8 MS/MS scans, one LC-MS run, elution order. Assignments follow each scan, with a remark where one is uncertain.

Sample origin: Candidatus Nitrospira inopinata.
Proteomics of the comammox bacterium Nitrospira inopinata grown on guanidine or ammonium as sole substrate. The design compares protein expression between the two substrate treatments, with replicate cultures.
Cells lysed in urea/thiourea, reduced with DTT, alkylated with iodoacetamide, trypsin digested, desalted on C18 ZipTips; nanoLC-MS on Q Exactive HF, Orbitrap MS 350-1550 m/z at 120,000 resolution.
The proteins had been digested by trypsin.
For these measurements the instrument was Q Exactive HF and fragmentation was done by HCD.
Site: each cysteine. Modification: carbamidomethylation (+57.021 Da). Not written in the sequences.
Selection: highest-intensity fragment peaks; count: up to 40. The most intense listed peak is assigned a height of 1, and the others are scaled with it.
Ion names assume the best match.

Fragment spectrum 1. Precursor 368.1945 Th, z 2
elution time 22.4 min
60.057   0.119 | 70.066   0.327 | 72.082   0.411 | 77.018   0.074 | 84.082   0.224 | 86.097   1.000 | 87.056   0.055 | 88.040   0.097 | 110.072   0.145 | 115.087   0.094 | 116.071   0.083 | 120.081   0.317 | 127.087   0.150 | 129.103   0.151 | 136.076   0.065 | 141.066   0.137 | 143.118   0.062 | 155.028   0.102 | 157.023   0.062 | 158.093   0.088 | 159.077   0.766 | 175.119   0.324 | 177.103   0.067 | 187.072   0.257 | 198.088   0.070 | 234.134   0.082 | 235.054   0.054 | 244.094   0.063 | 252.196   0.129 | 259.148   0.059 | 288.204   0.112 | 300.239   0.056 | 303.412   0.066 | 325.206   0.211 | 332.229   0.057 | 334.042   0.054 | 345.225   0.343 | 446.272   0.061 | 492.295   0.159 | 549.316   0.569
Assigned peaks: y1 175.119 | y2 288.204 | y3 345.225 | y4 492.295 | y5 549.316 | b2 187.072 | b3 244.094 | y1-NH3 158.093 | a1 88.040 | a2 159.077 | Imm-L/I 86.097 | Imm-F 120.081
Hits:
#1 DAGFGIR, 85%
#2 something else, 15%
Explained intensity: 56%
Bond coverage: 5 of 6
Protein's organism: Candidatus Nitrospira
Residues the ladder does not order: D1-A2

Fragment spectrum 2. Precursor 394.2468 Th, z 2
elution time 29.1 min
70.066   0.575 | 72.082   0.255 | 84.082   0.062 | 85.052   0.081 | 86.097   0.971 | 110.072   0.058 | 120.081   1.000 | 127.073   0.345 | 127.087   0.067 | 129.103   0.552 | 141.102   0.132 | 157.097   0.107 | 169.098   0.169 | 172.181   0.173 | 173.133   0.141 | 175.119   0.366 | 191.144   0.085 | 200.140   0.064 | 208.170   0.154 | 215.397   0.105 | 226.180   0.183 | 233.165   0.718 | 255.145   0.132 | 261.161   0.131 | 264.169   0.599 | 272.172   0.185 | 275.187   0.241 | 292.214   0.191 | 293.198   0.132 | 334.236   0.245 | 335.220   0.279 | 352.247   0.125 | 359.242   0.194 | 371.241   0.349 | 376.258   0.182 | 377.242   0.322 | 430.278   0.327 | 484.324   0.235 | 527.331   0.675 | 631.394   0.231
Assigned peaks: y1 175.119 | y2 272.172 | y3 371.241 | y4 484.324 | y5 631.394 | b2 157.097 | y2-NH3 255.145 | a2 129.103 | internal FI-CO 233.165 | internal FI 261.161 | Imm-P 70.066 | Imm-V 72.082 | Imm-L/I 86.097 | Imm-F 120.081
Hits:
#1 GVFIVPR, 85%
#2 something else, 15%
Explained intensity: 52%
Bond coverage: 5 of 6
Protein's organism: Candidatus Nitrospira
Residues the ladder does not order: G1-V2

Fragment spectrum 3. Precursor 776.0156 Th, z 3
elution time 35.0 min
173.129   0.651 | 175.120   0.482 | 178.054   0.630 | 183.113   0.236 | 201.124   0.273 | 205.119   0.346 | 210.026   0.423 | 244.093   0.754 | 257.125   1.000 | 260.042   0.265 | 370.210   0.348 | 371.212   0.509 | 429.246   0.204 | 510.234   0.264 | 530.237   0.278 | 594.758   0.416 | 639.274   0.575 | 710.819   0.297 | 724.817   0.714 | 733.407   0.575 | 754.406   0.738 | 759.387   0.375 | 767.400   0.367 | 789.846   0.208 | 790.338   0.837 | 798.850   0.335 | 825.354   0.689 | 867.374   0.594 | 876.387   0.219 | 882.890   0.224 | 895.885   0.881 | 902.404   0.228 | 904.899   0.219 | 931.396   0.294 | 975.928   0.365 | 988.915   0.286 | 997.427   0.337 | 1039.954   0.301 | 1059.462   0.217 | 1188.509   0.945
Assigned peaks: nothing assigned
Hits: none found

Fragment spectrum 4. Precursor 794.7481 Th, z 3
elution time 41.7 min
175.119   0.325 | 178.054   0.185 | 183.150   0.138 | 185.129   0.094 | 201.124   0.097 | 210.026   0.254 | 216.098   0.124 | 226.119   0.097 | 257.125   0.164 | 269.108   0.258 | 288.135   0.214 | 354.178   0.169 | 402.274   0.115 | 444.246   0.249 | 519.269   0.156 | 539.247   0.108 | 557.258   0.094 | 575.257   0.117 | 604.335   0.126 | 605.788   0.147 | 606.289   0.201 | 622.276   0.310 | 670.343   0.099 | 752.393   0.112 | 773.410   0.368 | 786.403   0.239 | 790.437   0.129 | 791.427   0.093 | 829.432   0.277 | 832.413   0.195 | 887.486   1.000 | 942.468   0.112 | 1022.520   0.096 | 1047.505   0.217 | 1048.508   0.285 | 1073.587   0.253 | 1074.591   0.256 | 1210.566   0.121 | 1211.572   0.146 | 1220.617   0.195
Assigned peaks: y4 402.274 | y6 604.335 | y8 790.437 | y9 887.486 | y9^2 444.246 | y11 1073.587 | b2 269.108 | b5 622.276 | b7 832.413 | b9 1047.505 | b10 1210.566 | b10^2 605.788 | y2-NH3 201.124 | y8-NH3 773.410 | internal AI 185.129 | internal TN 216.098 | internal PQ 226.119 | internal QQ 257.125 | internal PQQ 354.178 | internal PSVSDA 557.258 | b10^2 iso1 606.289 | b9 iso1 1048.508 | y11 iso1 1074.591 | b10 iso1 1211.572
Hits:
#1 MHPQQPITNYVSVPSVSDAIAK, 90%
Explained intensity: 66%
Bond coverage: 10 of 21
Protein's organism: Candidatus Nitrospira
Residues the ladder does not order: M1-H2, P3-Q5, P6-I7, T8-N9, S12-V13, S15-V16, S17-D18, A19-K22

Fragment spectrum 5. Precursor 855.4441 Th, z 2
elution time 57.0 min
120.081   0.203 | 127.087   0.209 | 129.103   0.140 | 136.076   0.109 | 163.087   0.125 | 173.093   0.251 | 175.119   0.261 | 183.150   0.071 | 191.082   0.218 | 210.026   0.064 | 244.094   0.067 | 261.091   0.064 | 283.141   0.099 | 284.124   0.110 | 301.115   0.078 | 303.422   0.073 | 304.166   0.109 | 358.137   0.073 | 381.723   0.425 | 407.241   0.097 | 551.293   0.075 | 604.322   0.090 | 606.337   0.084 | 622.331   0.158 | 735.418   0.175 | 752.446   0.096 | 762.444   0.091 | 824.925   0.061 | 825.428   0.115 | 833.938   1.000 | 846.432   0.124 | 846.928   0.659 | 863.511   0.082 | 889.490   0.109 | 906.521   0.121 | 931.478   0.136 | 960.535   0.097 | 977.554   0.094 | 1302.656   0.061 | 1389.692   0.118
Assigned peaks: nothing assigned
Hits: not identified

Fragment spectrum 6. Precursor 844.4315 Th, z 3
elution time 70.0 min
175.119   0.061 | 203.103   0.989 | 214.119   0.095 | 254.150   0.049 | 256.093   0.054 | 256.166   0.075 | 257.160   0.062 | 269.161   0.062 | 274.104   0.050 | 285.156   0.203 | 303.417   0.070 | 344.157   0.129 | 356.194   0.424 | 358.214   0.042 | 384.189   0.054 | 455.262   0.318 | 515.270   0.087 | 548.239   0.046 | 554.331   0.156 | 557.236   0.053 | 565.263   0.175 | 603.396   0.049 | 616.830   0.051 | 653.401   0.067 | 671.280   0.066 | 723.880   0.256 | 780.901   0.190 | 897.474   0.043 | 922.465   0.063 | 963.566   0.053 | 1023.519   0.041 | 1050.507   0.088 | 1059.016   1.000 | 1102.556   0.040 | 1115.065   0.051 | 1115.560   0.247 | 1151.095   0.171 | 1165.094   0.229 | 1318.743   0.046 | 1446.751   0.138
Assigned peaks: y2 203.103 | b4 515.270 | b10^2 616.830 | b12 1446.751 | b12^2 723.880 | b13^2 780.901 | b15^2 922.465 | b18^2 1059.016 | b19^2 1115.560 | b20^2 1165.094 | b18-NH3^2 1050.507 | internal DGT-H2O 256.093 | internal DGT 274.104 | internal PWGTD 557.236
Hits:
#1 RRSDGTWLFLVDNPWGTDIVPS, 90%
Explained intensity: 57%
Bond coverage: 8 of 21
Protein's organism: Candidatus Nitrospira
Residues the ladder does not order: R1-D4, G5-L10, V11-D12, P14-W15, G16-D18, P21-S22

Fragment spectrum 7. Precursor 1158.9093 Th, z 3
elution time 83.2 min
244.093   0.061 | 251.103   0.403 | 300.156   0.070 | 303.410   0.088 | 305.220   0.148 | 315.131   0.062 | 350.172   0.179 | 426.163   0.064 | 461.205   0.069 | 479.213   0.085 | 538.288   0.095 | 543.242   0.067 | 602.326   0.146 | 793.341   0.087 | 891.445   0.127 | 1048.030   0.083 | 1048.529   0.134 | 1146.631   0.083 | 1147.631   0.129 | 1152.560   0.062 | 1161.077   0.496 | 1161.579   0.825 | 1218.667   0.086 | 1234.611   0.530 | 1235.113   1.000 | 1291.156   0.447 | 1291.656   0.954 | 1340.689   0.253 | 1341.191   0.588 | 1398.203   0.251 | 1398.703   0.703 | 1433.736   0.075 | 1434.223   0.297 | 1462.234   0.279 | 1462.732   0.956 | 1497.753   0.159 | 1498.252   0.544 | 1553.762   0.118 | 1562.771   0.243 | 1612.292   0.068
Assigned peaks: nothing assigned
Hits: unknown

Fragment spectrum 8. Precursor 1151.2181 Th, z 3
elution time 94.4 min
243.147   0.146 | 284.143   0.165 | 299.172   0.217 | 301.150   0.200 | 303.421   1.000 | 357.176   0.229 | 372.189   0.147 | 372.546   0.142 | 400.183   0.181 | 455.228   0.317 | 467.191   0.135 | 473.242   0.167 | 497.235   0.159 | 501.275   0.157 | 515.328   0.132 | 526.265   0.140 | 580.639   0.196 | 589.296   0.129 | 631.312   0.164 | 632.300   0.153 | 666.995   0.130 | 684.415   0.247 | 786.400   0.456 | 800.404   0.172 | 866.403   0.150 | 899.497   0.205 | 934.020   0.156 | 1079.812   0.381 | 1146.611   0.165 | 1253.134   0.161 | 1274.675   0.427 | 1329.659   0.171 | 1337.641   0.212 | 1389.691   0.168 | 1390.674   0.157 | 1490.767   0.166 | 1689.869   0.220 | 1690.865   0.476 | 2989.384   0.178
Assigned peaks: nothing assigned
Hits: unidentified